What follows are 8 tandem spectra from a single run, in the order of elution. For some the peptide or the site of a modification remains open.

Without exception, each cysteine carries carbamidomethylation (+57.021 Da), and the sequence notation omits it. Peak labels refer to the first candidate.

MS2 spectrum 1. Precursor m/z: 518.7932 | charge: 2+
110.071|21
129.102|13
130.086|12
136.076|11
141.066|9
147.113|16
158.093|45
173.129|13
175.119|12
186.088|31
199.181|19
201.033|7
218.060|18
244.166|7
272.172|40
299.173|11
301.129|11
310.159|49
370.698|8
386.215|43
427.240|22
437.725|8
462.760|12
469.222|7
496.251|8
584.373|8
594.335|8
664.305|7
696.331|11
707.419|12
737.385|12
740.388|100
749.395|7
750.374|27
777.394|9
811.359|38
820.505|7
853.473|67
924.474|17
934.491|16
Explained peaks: y1 147.113 | y4^2+ 244.166 | y5 584.373 | b6 664.305 | b7 777.394 | y1-H2O 129.102 | y1-NH3 130.086 | a2 173.129 | a7 749.395 | H immonium 110.071
Possible sequences:
* SLDHPNIIK, fairly confident
Mass error: +0.5 ppm; Order not fixed by the main ion series: S1-H4

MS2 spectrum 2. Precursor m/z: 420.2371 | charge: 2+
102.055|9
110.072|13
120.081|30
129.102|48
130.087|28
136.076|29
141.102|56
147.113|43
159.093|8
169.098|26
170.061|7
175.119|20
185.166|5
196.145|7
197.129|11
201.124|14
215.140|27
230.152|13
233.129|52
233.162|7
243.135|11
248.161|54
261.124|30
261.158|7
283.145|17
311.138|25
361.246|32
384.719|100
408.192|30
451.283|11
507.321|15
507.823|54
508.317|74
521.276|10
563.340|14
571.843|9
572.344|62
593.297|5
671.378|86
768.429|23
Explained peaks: y1 147.113 | y2 248.161 | y3 361.246 | y4 508.317 | y5 671.378 | y6 768.429 | y6^2+ 384.719 | b2 169.098 | y1-H2O 129.102 | y1-NH3 130.087 | y2-H2O 230.152 | a2 141.102 | int LT-H2O 197.129 | int LT 215.140 | int PY-CO 233.129 | int PY 261.124 | int YF-CO 283.145 | int YF 311.138 | int PYF 408.192 | int PYFL 521.276 | F immonium 120.081 | Y immonium 136.076
Possible sequences:
* APYFLTK, leaning
* APYFITK, doubtful
Mass alone cannot separate the I and L versions.

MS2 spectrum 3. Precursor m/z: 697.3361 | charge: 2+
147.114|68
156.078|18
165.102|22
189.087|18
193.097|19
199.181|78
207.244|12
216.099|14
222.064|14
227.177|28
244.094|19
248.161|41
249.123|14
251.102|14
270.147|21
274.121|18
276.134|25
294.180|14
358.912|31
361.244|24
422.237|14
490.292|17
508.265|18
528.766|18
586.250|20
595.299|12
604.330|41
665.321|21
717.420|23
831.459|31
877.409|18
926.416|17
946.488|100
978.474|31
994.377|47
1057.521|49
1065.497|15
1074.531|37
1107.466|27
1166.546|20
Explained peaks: y1 147.114 | y2 248.161 | y3 361.244 | y4 490.292 | y5 604.330 | y6 717.420 | y7 831.459 | y8 946.488 | y9 1074.531 | y9-NH3 1057.521 | y9-H2O^2+ 528.766 | int QD-CO 216.099 | int QD 244.094 | int FQ 276.134
Possible sequences:
* GDFQDNLNEITK, confident
Mass error: +4.0 ppm; Order not fixed by the main ion series: G1-F3

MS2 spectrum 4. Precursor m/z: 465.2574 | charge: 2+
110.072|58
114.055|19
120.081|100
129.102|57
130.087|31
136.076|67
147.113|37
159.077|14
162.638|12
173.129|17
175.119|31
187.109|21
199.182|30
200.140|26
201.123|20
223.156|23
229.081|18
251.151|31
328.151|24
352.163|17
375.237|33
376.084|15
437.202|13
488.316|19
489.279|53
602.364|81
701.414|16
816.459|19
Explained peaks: y1 175.119 | y3 375.237 | y4 489.279 | y5 602.364 | y7 816.459 | b1 114.055 | b2 229.081 | b3 328.151
Possible sequences:
* (ac)-ADVINISR, confident
Mass error: +2.6 ppm; Order not fixed by the main ion series: I6-S7

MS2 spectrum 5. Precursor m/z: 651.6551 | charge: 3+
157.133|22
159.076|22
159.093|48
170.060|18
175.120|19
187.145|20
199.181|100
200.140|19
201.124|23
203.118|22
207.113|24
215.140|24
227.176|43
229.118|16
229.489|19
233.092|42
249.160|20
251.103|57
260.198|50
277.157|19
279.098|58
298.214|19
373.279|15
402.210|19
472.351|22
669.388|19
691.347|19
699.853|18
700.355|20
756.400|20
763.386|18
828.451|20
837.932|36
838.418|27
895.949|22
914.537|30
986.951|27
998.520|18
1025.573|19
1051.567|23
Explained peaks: y2 260.198 | y3 373.279 | y3^2+ 187.145 | y4 472.351 | y8 914.537 | y12^2+ 699.853 | y13^2+ 756.400 | y14^2+ 837.932 | b2 279.098 | y12-NH3^2+ 691.347 | a2 251.103 | y12^2+ isotope 700.355
Possible sequences:
* YDYLESMHNNVDVLLK, fairly confident
Mass error: +4.4 ppm; Order not fixed by the main ion series: Y1-D2, E5-H8, N9-D12, L15-K16

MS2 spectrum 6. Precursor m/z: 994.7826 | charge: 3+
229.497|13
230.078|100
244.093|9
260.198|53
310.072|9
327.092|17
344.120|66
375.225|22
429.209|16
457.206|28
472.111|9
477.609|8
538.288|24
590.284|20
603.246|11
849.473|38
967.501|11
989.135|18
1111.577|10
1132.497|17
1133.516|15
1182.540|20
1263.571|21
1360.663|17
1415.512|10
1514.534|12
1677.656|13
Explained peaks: y2 260.198 | y3 375.225 | y4 538.288 | y7 849.473 | y18^2+ 1132.497 | y20^2+ 1263.571 | b2 230.078 | b3 344.120 | b4 457.206 | b3-NH3 327.092 | b5-NH3 603.246 | a4 429.209 | int PTLYD 590.284
Possible sequences:
* NDNIYVMDNYDHQSYNFPTLYDIK, fairly confident
Mass error: +2.7 ppm; Order not fixed by the main ion series: N1-D2, Y5-V6, M7-F17, P18-L20, I23-K24

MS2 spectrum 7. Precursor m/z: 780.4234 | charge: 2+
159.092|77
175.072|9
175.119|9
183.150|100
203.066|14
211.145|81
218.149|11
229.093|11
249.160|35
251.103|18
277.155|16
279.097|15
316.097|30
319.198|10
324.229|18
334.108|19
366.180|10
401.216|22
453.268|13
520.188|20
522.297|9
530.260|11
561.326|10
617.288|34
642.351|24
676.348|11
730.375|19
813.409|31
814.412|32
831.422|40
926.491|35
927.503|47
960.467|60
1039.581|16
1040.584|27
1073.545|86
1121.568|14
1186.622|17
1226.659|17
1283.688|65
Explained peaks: y1 175.119 | y3 401.216 | y4 530.260 | y5 617.288 | y6 730.375 | y7 831.422 | y8 960.467 | y9 1073.545 | y11 1283.688 | y11^2+ 642.351 | b2 277.155 | y7-H2O 813.409 | a2 249.160 | int LP-CO 183.150 | int LP 211.145 | int LPI 324.229 | int PIIE 453.268
Possible sequences:
* YLPIIETLSEPER, confident
Mass error: +5.1 ppm; Order not fixed by the main ion series: Y1-L2, P3-I4, P11-E12
Apparently also in the isolation window: DSMWILHDLETAK/2 at m/z 779.89, with b2 203.066 | y2 218.149 | y3 319.198 | b3 334.108 | b4 520.188 | y5 561.326 | y6 676.348 | y8 926.491 | y9 1039.581

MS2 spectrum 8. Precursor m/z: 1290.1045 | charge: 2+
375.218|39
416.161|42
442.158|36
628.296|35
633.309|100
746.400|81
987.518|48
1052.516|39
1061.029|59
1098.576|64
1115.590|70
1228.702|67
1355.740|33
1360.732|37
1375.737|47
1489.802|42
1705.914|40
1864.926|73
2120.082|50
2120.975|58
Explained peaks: y3 375.218 | y5 633.309 | y6 746.400 | y8 987.518 | y9 1115.590 | y10 1228.702 | y11 1375.737 | y12 1489.802 | y15 1864.926 | y9-NH3 1098.576 | b4-H2O 442.158 | int PSAC 416.161
Possible sequences:
* EDNTPSACNTNFIQQIIEEDLK, fairly confident
Mass error: +3.4 ppm; Order not fixed by the main ion series: E1-A7, C8-T10, Q15-I16, D20-K22

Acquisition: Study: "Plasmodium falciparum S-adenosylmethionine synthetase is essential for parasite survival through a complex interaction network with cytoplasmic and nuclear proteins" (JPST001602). Sample details: organism: Plasmodium falciparum; strain: NF54; extract: streptavidin pull-down of biotinylated proteins; method: nanoLC-MS/MS Orbitrap Exploris 480 DDA positive mode. Protease used: trypsin. Peptides were fragmented with HCD.